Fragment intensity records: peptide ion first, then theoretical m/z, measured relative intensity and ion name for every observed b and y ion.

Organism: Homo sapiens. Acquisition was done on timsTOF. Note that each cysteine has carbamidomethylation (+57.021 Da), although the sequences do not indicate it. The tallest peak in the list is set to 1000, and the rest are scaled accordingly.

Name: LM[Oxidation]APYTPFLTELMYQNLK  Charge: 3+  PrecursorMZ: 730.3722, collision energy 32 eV
261.127; 410 b2 / 332.164; 872 b3 / 374.240; 393 y3 / 502.298; 590 y4 / 570.292; 889 y9^2
592.280; 624 b5 / 626.834; 872 y10^2 / 665.362; 974 y5 / 693.328; 581 b6 / 700.368; 359 y11^2
796.402; 786 y6 / 799.418; 410 y13^2 / 909.486; 556 y7 / 929.476; 1000 y15^2 / 937.449; 513 b8
1038.513; 282 y17^2 / 1038.529; 675 y8 / 1050.533; 265 b9 / 1139.577; 496 y9 / 1252.661; 530 y10
1280.623; 726 b11 / 1399.729; 598 y11

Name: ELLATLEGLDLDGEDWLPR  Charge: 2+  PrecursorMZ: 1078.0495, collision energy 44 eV
272.172; 544 y2 / 385.256; 228 y3 / 427.255; 1000 b4 / 571.335; 658 y4 / 641.387; 684 b6
686.362; 342 y5 / 770.429; 816 b7 / 872.426; 562 y7 / 940.535; 254 b9 / 987.453; 447 y8
1055.562; 360 b10 / 1100.537; 395 y9 / 1168.646; 956 b11 / 1215.564; 316 y10 / 1283.673; 623 b12
1328.648; 324 y11 / 1340.694; 588 b13 / 1385.670; 412 y12 / 1514.712; 202 y13

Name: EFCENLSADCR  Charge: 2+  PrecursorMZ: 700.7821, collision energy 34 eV
335.150; 198 y2 / 437.149; 101 b3 / 450.177; 207 y3 / 521.214; 388 y4 / 566.192; 182 b4
608.246; 1000 y5 / 680.234; 130 b5 / 721.330; 281 y6 / 793.319; 116 b6 / 835.373; 358 y7
880.351; 97 b7 / 964.415; 254 y8 / 1066.415; 98 b9 / 1124.446; 162 y9

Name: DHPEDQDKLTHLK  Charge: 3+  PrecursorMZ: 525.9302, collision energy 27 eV
253.093; 586 b2 / 370.245; 160 y6^2 / 498.303; 189 y4 / 549.301; 251 y9^2 / 594.215; 219 b5
611.388; 123 y5 / 658.797; 307 b11^2 / 662.349; 1000 y11^2 / 715.339; 485 b12^2 / 739.482; 147 y6
837.301; 184 b7 / 965.396; 88 b8 / 982.568; 107 y8 / 1179.528; 109 b10 / 1226.638; 152 y10

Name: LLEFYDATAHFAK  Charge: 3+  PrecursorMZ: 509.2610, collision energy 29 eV
502.277; 1000 y4 / 503.286; 304 b4 / 573.314; 373 y5 / 585.783; 907 y10^2 / 650.304; 764 y11^2
666.350; 491 b5 / 674.362; 603 y6 / 745.399; 298 y7 / 860.426; 546 y8 / 1023.489; 466 y9
1024.499; 360 b9

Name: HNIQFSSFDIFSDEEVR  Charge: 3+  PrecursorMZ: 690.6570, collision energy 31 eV
274.187; 740 y2 / 364.180; 1000 b6^2 / 365.193; 361 b3 / 367.669; 509 y6^2 / 403.230; 296 y3
493.252; 609 b4 / 497.746; 604 y8^2 / 532.273; 461 y4 / 538.743; 816 b9^2 / 595.285; 728 b10^2
640.320; 385 b5 / 647.299; 349 y5 / 727.352; 302 b6 / 734.332; 562 y6 / 814.384; 929 b7
881.400; 805 y7 / 961.453; 627 b8 / 994.484; 225 y8 / 1076.480; 290 b9 / 1109.511; 284 y9
1189.564; 237 b10 / 1336.632; 136 b11

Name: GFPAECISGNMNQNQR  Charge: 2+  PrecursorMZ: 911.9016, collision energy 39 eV
303.178; 1000 y2 / 373.187; 648 b4 / 417.220; 394 y3 / 502.230; 359 b5 / 545.279; 824 y4
659.322; 620 y5 / 662.260; 493 b6 / 775.344; 190 b7 / 862.376; 359 b8 / 904.405; 1000 y7
961.427; 338 y8 / 1048.459; 183 y9 / 1161.543; 317 y10 / 1321.574; 394 y11 / 1450.616; 394 y12
1618.706; 183 y14

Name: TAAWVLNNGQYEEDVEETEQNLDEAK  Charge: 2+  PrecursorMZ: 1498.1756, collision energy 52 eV
347.193; 1000 y3 / 462.219; 163 y4 / 529.277; 451 b5 / 575.304; 373 y5 / 870.447; 288 b8
1047.495; 255 y9 / 1055.527; 314 b10 / 1176.538; 229 y10

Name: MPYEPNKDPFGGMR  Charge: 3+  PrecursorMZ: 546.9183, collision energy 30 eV
306.159; 563 y2 / 332.665; 607 y6^2 / 392.164; 475 b3 / 420.202; 386 y4 / 454.226; 506 y8^2
488.216; 607 b8^2 / 511.248; 418 y9^2 / 521.206; 551 b4 / 536.742; 475 b9^2 / 559.774; 823 y10^2
567.271; 380 y5 / 624.296; 912 y11^2 / 664.324; 1000 y6 / 667.298; 620 b12^2 / 705.827; 772 y12^2
732.302; 620 b6 / 754.354; 804 y13^2 / 779.350; 690 y7 / 907.445; 177 y8 / 975.424; 392 b8
1021.488; 272 y9 / 1118.541; 209 y10 / 1410.647; 513 y12

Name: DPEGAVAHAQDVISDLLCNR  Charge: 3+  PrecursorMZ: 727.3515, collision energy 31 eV
213.087; 566 b2 / 289.162; 1000 y2 / 342.130; 392 b3 / 395.697; 807 y6^2 / 399.151; 603 b4
439.213; 416 y7^2 / 449.193; 361 y3 / 470.188; 668 b5 / 488.728; 693 b10^2 / 495.755; 832 y8^2
546.241; 572 b11^2 / 562.277; 801 y4 / 569.257; 741 b6 / 595.775; 825 b12^2 / 652.318; 928 b13^2
666.832; 452 y11^2 / 675.361; 843 y5 / 695.833; 566 b14^2 / 753.347; 452 b15^2 / 770.880; 614 y13^2
777.353; 482 b8 / 790.388; 524 y6 / 806.399; 988 y14^2 / 809.889; 452 b16^2 / 855.933; 392 y15^2
866.431; 506 b17^2 / 877.420; 1000 y7 / 891.452; 374 y16^2 / 919.963; 392 y17^2 / 976.448; 223 b10
984.484; 271 y18^2 / 990.504; 681 y8 / 1033.010; 771 y19^2 / 1089.572; 861 y9 / 1091.475; 343 b11
1190.544; 187 b12 / 1303.628; 199 b13

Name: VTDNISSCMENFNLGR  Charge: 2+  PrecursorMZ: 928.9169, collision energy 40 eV
232.140; 871 y2 / 543.277; 796 b5 / 606.336; 1000 y5 / 630.309; 352 b6 / 849.421; 343 y7
980.462; 657 y8 / 1140.492; 852 y9 / 1227.525; 621 y10 / 1314.557; 389 y11

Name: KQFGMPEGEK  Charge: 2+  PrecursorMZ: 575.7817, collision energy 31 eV
257.161; 862 b2 / 276.155; 638 y2 / 333.177; 623 y3 / 404.229; 616 b3 / 461.251; 304 b4
462.219; 638 y4 / 559.272; 674 y5 / 592.291; 500 b5 / 690.313; 283 y6 / 747.334; 753 y7
818.387; 638 b7 / 875.408; 471 b8 / 894.403; 964 y8 / 1004.451; 572 b9 / 1022.461; 1000 y9

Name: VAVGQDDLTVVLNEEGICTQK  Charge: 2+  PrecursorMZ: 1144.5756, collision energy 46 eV
327.203; 743 b4 / 376.219; 960 y3 / 455.261; 901 b5 / 536.250; 574 y4 / 570.288; 436 b6
649.334; 891 y5 / 685.315; 664 b7 / 706.355; 772 y6 / 798.399; 852 b8 / 835.398; 346 y7
899.447; 723 b9 / 964.440; 683 y8 / 998.515; 555 b10 / 1078.483; 723 y9 / 1097.584; 1000 b11
1191.567; 644 y10 / 1210.668; 564 b12 / 1290.636; 980 y11 / 1389.704; 555 y12 / 1453.753; 436 b14
1490.752; 515 y13

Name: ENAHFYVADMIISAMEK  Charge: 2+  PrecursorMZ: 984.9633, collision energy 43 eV
276.155; 520 y2 / 315.130; 840 b3 / 452.189; 264 b4 / 565.265; 1000 y5 / 791.433; 296 y7
861.389; 792 b7 / 1108.538; 568 y10 / 1207.606; 864 y11